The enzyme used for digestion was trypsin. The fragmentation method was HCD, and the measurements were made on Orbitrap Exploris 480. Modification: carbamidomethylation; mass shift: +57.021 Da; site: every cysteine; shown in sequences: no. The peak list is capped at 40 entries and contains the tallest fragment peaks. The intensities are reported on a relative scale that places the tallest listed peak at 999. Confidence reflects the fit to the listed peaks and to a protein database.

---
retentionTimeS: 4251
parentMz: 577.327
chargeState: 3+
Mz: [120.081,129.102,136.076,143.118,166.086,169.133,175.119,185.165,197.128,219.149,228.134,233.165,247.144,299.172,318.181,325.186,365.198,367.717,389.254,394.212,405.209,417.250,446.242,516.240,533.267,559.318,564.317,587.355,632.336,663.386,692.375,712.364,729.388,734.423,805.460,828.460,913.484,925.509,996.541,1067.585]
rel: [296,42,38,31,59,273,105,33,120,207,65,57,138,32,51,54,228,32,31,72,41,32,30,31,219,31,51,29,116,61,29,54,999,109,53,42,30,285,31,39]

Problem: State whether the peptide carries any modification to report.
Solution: Negative.

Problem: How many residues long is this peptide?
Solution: 16 residues long.

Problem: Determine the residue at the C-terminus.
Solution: R (arginine).

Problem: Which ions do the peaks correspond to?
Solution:
  175.119 y1 +R
  405.209 y3 +TE
  533.267 y4 +Q
  632.336 y5 +V
  729.388 y6 +P
  365.198 y6^2+
  828.460 y7 +V
  925.509 y8 +P
  996.541 y9 +A
  1067.585 y10 +A
  247.144 b2 +FV
  394.212 b3 +F
  564.317 b5 +IG
  663.386 b6 +V
  734.423 b7 +A
  805.460 b8 +A
  516.240 y4-NH3
  712.364 y6-NH3
  219.149 a2
  169.133 int. PV-CO
  197.128 int. PV
  228.134 int. VQ
  299.172 int. GVAA
  318.181 int. FIG
  325.186 int. PVQ
  417.250 int. VFIG
  120.081 F immonium

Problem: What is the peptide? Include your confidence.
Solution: FVFIGVAAPVPVQTER (confidence 99%)